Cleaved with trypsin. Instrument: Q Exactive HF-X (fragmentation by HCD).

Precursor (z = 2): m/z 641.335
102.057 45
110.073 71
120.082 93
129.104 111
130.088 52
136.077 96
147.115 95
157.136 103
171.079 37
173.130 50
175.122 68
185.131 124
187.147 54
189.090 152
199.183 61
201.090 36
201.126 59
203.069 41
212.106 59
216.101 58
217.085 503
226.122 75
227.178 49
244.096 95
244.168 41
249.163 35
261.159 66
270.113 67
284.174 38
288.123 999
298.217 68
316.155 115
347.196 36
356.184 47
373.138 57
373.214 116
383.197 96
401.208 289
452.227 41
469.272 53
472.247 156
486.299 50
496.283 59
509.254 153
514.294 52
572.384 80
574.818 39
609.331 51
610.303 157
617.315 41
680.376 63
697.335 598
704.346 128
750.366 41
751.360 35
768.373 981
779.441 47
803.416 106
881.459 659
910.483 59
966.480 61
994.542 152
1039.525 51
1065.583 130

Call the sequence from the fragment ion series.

Since the precursor at m/z 641.335 has charge 2+, its neutral mass is 1280.655 Da.

y series, read from the C-terminus, beginning at water plus a proton (19.018):
y1 175.122: +156.104 = R
y3 452.227: +277.105 = a gap that may be N + Y (this step gives no order)
y4 509.254: +57.027 = G
y5 610.303: +101.049 = T
y6 697.335: +87.032 = S
y7 768.373: +71.038 = A
y8 881.459: +113.086 = L/I
y9 994.542: +113.083 = L/I
y10 1065.583: +71.041 = A
Whole peptide (MH+) minus the last y ion: 216.08 = a gap that may be C + L/I, or D + T, or E + S (this step gives no order)

b series read N-terminus first; origin at a proton (1.007):
b2 217.085: +216.078 = a gap that may be C + L/I, or D + T, or E + S (this step gives no order)
b3 288.123: +71.038 = A
b4 401.208: +113.085 = L/I
b5 514.294: +113.086 = L/I

Partial sequence: (216.078 Da)ALLASTG(277.105 Da)R. Each L may be isoleucine.

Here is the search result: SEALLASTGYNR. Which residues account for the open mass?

Gap 216.078 -> SE (216.075)
Gap 277.105 -> YN (277.106)
Peptide mass: 1280.636 Da (calculated).

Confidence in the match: high
Identified fragments: y1 175.122, y3 452.227, y4 509.254, y5 610.303, y6 697.335, y7 768.373, y8 881.459, y9 994.542, y10 1065.583, b2 217.085, b3 288.123, b4 401.208, b5 514.294, y7-H2O 750.366, b3-H2O 270.113, b4-H2O 383.197, b5-H2O 496.283, a2 189.090, a4 373.214, a5 486.299, int AL-CO 157.136, int AL 185.131, int LL-CO 199.183, int EA 201.090, int LL 227.178, int ALL 298.217, imm(E) 102.057, imm(Y) 136.077
Likely also present: SDLYVSDAFHK (2+, m/z 641.32): y1 147.115, b2 203.069, y2 284.174, b3 316.155, y5 617.315, y6 704.346, y7 803.416, y8 966.480